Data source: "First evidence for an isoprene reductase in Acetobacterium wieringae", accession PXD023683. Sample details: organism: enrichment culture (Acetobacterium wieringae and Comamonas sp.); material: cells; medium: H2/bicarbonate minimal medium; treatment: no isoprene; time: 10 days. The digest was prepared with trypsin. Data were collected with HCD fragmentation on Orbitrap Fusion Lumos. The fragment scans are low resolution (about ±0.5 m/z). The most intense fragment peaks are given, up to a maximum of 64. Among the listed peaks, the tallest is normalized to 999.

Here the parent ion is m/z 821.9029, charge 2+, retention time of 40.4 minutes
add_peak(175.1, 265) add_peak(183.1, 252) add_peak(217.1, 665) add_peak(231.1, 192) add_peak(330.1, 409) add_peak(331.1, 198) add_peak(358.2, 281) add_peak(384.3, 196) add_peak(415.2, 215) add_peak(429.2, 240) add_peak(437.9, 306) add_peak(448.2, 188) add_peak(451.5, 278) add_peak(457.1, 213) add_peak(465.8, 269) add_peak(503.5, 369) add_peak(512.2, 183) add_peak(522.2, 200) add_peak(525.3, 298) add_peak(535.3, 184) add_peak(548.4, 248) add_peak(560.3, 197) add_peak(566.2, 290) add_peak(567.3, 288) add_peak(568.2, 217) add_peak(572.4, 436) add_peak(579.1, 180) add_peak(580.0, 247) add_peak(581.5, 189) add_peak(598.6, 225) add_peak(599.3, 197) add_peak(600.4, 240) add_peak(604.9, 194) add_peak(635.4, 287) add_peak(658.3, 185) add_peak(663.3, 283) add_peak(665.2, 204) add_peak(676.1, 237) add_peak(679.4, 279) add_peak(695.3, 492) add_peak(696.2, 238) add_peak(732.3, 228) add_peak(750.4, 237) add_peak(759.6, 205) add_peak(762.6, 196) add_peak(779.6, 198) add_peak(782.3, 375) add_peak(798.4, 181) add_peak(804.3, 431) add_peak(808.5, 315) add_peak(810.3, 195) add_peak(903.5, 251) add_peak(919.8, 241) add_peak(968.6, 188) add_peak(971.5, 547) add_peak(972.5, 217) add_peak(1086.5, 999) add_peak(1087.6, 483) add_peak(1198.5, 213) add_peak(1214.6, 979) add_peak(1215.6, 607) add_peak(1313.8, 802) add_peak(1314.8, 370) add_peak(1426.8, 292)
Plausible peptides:
#1 SEIVQDYIEDYLR 99%
Modifications: none
Elemental formula: C73H111N17O26
Share of listed intensity explained: 45%
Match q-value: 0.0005
Residues whose order the peaks leave open: S1-E2, Y11-L12
Labelled peaks: 175.1 y1, 217.1 b2, 330.1 b3, 429.2 b4, 451.5 y3, 548.4 y4-H2O, 566.2 y4, 695.3 y5, 696.2 y5 M+1, 808.5 y6, 971.5 y7, 972.5 y7 M+1, 1086.5 y8, 1087.6 y8 M+1, 1214.6 y9, 1215.6 y9 M+1, 1313.8 y10, 1314.8 y10 M+1, 1426.8 y11